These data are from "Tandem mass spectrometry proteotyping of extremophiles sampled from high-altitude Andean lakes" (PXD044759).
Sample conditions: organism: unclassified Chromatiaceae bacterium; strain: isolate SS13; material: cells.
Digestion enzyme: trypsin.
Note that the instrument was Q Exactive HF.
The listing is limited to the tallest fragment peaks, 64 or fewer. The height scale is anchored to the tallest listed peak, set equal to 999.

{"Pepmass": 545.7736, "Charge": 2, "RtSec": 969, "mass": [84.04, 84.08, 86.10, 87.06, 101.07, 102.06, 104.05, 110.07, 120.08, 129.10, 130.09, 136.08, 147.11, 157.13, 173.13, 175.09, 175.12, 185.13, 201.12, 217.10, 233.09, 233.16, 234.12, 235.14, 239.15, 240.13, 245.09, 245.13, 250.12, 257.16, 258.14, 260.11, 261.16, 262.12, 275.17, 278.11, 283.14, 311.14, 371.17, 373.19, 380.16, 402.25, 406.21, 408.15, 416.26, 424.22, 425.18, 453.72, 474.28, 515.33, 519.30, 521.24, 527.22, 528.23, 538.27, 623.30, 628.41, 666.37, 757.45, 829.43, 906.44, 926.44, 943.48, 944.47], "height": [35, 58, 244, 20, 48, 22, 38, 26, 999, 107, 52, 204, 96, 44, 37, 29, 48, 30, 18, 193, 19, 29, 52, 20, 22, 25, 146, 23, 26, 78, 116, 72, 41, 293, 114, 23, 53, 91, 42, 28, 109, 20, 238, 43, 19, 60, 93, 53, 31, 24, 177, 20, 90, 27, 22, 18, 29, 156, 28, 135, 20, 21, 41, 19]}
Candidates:
1. FNYFIMQK, confident, 99%
Mods: none
Precursor error: +0.8 ppm
Bonds covered: 7 of 7
Explained peaks:
84.04	Imm-Q-NH3
84.08	Imm-K-NH3
86.10	Imm-L/I
87.06	Imm-N
101.07	Imm-Q
104.05	Imm-M
120.08	Imm-F
129.10	y1-H2O+
130.09	y1-NH3+
136.08	Imm-Y
147.11	y1+
233.16	FI-CO internal
234.12	a2+
245.09	b2-NH3+
245.13	IM internal
250.12	NY-CO internal
257.16	y2-H2O+
258.14	y2-NH3+
260.11	MQ internal
261.16	FI internal
262.12	b2+
275.17	y2+
278.11	NY internal
283.14	YF-CO internal
311.14	YF internal
373.19	IMQ internal
406.21	y3+
408.15	b3-NH3+
424.22	YFI internal
425.18	b3+
519.30	y4+
538.27	NYFI internal
666.37	y5+
829.43	y6+
943.48	y7+